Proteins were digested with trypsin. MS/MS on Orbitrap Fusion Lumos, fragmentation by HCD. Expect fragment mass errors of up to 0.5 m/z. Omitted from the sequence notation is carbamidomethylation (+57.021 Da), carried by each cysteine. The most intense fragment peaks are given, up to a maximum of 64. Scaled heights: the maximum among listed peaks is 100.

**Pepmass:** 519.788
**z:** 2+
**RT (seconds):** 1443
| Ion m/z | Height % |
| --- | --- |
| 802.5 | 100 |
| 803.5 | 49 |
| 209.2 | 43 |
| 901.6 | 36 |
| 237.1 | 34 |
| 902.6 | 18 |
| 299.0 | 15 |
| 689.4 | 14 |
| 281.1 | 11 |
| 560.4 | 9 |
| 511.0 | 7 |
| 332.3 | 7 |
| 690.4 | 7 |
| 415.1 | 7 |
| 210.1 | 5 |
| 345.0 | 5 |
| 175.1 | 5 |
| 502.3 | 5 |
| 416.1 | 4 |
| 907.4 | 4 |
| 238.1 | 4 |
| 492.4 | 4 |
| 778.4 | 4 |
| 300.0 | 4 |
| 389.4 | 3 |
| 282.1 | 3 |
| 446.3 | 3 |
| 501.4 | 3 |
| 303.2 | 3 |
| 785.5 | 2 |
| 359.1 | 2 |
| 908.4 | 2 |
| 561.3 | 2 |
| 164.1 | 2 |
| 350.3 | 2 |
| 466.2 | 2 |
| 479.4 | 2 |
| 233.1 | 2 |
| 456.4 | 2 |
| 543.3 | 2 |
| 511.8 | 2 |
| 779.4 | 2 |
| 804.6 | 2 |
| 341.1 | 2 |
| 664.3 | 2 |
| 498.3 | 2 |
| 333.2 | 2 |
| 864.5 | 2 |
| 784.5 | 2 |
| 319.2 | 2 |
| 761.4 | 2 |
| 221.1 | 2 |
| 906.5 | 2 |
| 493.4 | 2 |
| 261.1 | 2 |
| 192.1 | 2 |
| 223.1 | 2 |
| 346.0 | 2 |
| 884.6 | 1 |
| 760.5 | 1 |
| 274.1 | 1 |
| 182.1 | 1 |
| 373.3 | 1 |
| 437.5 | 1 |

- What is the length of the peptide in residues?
  It contains 9 residues.

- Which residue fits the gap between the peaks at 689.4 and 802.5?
  Observed difference: 113.1. Matching residue: leucine or isoleucine (L/I). Residue mass: 113.1.

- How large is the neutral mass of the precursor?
  Using (m/z − 1.00728) × 2, the mass is 1037.561 Da.

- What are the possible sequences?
  HVLENGTIR 0.99

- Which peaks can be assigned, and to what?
  175.1 (y1) | 209.2 (a2) | 237.1 (b2) | 281.1 (y5 2+) | 332.3 (b3-H2O) | 350.3 (b3) | 389.4 (y3) | 446.3 (y4) | 479.4 (b4) | 511.0 (p-H2O 2+) | 543.3 (y5-NH3) | 560.4 (y5) | 561.3 (y5 iso1) | 689.4 (y6) | 690.4 (y6 iso1) | 785.5 (y7-NH3) | 802.5 (y7) | 803.5 (y7 iso1) | 864.5 (b8) | 901.6 (y8) | 902.6 (y8 iso1)

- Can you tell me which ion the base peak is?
  The signal at m/z 802.5 corresponds to y7, namely the last 7 residues (LENGTIR), charge 1+.

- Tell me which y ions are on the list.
  y1, y3, y4, y5, y6, y7 and y8.

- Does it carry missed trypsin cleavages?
  Count: 0.

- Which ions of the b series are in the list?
  b2, b3, b4 and b8.